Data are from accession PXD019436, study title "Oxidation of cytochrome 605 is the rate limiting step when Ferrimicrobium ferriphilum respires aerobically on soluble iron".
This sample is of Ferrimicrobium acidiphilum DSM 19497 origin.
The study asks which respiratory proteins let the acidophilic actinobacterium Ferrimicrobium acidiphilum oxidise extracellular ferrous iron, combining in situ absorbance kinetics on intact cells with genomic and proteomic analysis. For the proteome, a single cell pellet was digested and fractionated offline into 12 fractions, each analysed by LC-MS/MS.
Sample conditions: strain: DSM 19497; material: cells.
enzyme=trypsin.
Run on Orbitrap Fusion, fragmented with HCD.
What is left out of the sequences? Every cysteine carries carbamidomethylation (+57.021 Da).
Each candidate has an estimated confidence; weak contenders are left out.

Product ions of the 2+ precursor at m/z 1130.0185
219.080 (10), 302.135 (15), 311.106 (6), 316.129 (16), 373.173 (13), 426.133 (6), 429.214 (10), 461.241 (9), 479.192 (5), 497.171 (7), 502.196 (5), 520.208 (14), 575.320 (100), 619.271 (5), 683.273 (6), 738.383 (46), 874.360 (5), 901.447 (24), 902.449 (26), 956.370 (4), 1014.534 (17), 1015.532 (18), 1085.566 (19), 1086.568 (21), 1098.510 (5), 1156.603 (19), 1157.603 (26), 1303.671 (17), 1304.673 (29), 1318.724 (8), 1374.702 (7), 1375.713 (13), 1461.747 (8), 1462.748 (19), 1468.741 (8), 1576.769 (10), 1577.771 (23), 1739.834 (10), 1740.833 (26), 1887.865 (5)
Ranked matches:
* SDVAM(+15.99)YDSAFAALYYPW(+31.99)IK (85%)
Formula: C106H147N21O32S
Monoisotopic mass: 2258.0242 Da
Error: -0.8 ppm
Matched intensity: 78%
Bond coverage: 13 of 18
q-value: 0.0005
Assignments:
mz,ion
219.08,int. AM(+15.99)
302.14,b3
311.11,int. M(+15.99)Y
316.13,int. PW(+31.99)
373.17,b4
426.13,int. M(+15.99)YD
429.21,int. PW(+31.99)I
461.24,y3-NH3
479.19,int. YPW(+31.99)
497.17,int. AM(+15.99)YD
502.20,b5-H2O
520.21,b5
575.32,y4
619.27,b6-CH4SO
683.27,b6
738.38,y5
901.45,y6
902.45,y6 isotope
956.37,b9
1014.53,y7
1015.53,y7 isotope
1085.57,y8
1086.57,y8 isotope
1156.60,y9
1157.60,y9 isotope
1303.67,y10
1374.70,y11
1461.75,y12
1576.77,y13
1739.83,y14